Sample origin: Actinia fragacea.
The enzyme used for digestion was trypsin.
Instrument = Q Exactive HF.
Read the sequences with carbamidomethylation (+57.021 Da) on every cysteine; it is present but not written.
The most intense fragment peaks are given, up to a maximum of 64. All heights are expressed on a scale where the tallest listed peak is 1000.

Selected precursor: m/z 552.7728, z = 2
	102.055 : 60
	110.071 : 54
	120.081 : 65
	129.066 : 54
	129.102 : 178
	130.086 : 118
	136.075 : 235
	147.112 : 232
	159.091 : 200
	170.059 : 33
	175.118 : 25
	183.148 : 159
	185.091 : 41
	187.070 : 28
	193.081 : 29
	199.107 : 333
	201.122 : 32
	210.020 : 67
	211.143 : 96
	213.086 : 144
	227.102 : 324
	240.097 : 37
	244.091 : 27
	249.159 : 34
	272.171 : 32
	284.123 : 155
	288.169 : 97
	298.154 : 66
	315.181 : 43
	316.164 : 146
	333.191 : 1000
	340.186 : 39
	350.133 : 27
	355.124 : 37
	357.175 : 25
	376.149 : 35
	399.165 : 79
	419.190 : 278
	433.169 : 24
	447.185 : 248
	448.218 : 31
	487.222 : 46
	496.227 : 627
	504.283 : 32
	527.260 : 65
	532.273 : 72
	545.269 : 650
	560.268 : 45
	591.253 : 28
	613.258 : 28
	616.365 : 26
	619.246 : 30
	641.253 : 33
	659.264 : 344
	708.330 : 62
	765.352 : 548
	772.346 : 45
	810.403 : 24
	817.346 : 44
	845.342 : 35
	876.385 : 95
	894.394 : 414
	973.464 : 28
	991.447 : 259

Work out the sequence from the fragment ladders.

The uncharged mass of the precursor at m/z 552.7728 (2+) is 1103.531 Da.

y fragments, read from the C-terminus, starting with one water and one proton (19.018):
y1 147.112: +128.094 = K
y2 333.191: +186.079 = W
y3 448.218: +115.027 = D
y4 545.269: +97.051 = P
y5 708.330: +163.061 = Y
y6 765.352: +57.022 = G
y7 894.394: +129.042 = E
y8 991.447: +97.053 = P
Gap from the last y ion to MH+: 113.09 = L/I

b series, reading in from the N-terminus, initial value a proton (1.007):
b2 211.143: +210.136 = maybe L/I + P; order not shown
b3 340.186: +129.043 = E
b5 560.268: +220.082 = maybe G + Y; order not shown
b7 772.346: +212.078 = maybe D + P; order not shown
Beyond the last b ion, up to the whole peptide (MH+, less water): 314.18 = maybe K + W; order not shown

So the match is IPEGYPDWK, and its mass works out to 1103.529 Da. Caveat: nothing in these steps tells L from I.

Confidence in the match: 99%
Explained peaks:
- 333.191: y2
- 545.269: y4
- 496.227: y8^2
- 765.352: y6
- 894.394: y7
- 659.264: internal PEGYPD
- 199.107: internal PE-28
- 227.102: internal PE
- 991.447: y8
- 447.185: internal PEGY
- 136.075: imm. Y
- 147.112: y1
- 159.091: imm. W
- 129.102: y1-18
- 183.148: a2
- 284.123: internal PEG
- 316.164: y2-17
- 213.086: internal PD
- 130.086: y1-17
- 211.143: b2
- 876.385: y7-18
- 399.165: internal PDW
- 532.273: a5
- 527.260: y4-18
- 708.330: y5
- 102.055: imm. E
- 487.222: y8-18^2
- 560.268: b5
- 772.346: b7
- 315.181: y2-18
- 185.091: internal PD-28
- 340.186: b3
- 376.149: internal YPD
- 448.218: y3
- 187.070: internal EG
- 350.133: internal EGY
- 433.169: internal GYPD